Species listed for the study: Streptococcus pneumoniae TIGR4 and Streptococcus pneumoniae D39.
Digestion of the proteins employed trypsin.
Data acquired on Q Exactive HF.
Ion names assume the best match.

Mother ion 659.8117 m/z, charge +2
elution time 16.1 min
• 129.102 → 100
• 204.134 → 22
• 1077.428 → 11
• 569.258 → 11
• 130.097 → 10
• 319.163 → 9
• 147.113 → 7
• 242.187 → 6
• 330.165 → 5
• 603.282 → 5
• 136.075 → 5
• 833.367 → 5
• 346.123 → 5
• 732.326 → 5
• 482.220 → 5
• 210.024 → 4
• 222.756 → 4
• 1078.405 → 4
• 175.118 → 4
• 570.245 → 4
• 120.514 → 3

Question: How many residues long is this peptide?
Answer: It contains 11 residues.

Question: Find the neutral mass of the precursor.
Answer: From (m/z − 1.00728) × 2 we get 1317.609 Da.

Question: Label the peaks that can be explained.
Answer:
m/z 147.113: y1
m/z 204.134: y2
m/z 319.163: y3
m/z 482.220: y4
m/z 569.258: y5
m/z 732.326: y6
m/z 833.367: y7
m/z 1077.428: y9
m/z 242.187: b2
m/z 129.102: y1-18
m/z 346.123: int. DET
m/z 136.075: Y immonium

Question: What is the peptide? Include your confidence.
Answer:
1. LKDETYSYDGK (prob. 0.99)

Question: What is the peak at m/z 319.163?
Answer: The ion at m/z 319.163 is y3, corresponding to the last 3 residues (DGK), charge 1+.